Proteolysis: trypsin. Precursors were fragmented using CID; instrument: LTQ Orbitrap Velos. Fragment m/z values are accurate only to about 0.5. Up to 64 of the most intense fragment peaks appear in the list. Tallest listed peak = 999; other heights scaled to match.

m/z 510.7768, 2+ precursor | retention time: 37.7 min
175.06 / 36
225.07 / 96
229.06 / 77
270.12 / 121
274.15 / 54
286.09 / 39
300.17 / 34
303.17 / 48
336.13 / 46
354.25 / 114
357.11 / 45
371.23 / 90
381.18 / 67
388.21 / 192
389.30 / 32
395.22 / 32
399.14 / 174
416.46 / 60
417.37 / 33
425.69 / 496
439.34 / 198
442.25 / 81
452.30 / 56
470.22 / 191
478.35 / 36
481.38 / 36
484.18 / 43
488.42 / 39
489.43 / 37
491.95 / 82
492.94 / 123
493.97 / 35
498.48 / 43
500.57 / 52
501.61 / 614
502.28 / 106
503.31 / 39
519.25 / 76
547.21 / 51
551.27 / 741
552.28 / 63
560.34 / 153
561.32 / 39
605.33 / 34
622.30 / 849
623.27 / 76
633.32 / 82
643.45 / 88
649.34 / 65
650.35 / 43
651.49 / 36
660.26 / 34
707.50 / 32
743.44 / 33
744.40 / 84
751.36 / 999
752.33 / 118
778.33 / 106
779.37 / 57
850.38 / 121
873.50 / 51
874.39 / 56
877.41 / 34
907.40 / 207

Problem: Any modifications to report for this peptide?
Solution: Negative.

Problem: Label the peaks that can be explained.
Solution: 175.06 (y1), 270.12 (b3), 274.15 (y2), 371.23 (a4 or y3-NH3), 381.18 (b4-H2O), 388.21 (y3), 389.30 (y3 iso1), 399.14 (b4), 425.69 (y7^2+), 442.25 (a5), 452.30 (b5-H2O), 470.22 (b5), 501.61 (parent-H2O^2+), 551.27 (y4), 552.28 (y4 iso1), 622.30 (y5), 623.27 (y5 iso1), 633.32 (b6), 751.36 (y6), 752.33 (y6 iso1), 850.38 (y7), 907.40 (y8)

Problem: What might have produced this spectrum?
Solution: LGVEAYNVR, probability 0.99

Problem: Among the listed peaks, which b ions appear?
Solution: b3, b4, b5 and b6.

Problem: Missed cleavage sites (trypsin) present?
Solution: Missed cleavages: none.

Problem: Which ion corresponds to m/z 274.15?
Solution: At m/z 274.15: y2, corresponding to the last 2 residues (VR), charge 1+.